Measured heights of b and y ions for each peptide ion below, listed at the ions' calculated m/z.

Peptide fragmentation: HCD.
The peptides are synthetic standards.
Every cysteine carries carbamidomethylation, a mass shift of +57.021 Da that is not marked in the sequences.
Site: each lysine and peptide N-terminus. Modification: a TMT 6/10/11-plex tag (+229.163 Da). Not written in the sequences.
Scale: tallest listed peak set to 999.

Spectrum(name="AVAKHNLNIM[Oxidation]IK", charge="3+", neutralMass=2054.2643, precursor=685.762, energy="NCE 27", peak_list=[(301.207, 150, "b1"), (376.276, 380, "y1"), (400.276, 130, "b2"), (414.789, 240, "b4^2"), (471.313, 50, "b3"), (483.318, 430, "b5^2"), (489.360, 190, "y2"), (540.340, 769, "b6^2"), (596.882, 909, "b7^2"), (614.358, 110, "y8^2"), (636.395, 400, "y3"), (653.903, 999, "b8^2"), (710.445, 899, "b9^2"), (749.479, 220, "y4"), (783.963, 260, "b10^2"), (792.987, 90, "y9^2"), (828.505, 90, "y10^2"), (840.505, 170, "b11^2"), (863.522, 260, "y5"), (878.039, 120, "y11^2"), (976.606, 140, "y6")])

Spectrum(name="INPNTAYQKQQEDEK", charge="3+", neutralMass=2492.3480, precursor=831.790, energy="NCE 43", peak_list=[(343.254, 889, "b1"), (376.276, 420, "y1"), (457.297, 999, "b2"), (505.318, 509, "y2"), (554.350, 90, "b3"), (620.345, 150, "y3"), (668.393, 210, "b4"), (749.388, 90, "y4"), (769.441, 160, "b5"), (840.478, 160, "b6"), (877.446, 60, "y5"), (1003.541, 70, "b7"), (1005.505, 50, "y6"), (1131.600, 20, "b8")])

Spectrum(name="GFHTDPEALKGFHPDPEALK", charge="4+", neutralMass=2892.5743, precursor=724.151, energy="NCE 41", peak_list=[(286.163, 140, "b3^2"), (287.192, 170, "b1"), (336.687, 100, "b4^2"), (376.276, 779, "y1"), (393.750, 170, "y5^2"), (394.200, 480, "b5^2"), (434.260, 380, "b2"), (489.360, 450, "y2"), (507.248, 100, "b7^2"), (518.961, 40, "b10^3"), (537.968, 50, "b11^3"), (542.767, 90, "b8^2"), (560.397, 619, "y3"), (571.319, 250, "b3"), (672.367, 100, "b4"), (689.440, 280, "y4"), (703.070, 90, "y15^3"), (777.938, 90, "b10^2"), (786.492, 999, "y5"), (806.448, 160, "b11^2"), (879.983, 90, "b12^2"), (901.519, 80, "y6"), (948.512, 30, "b13^2"), (998.572, 130, "y7"), (1013.489, 60, "b7"), (1054.101, 40, "y15^2")])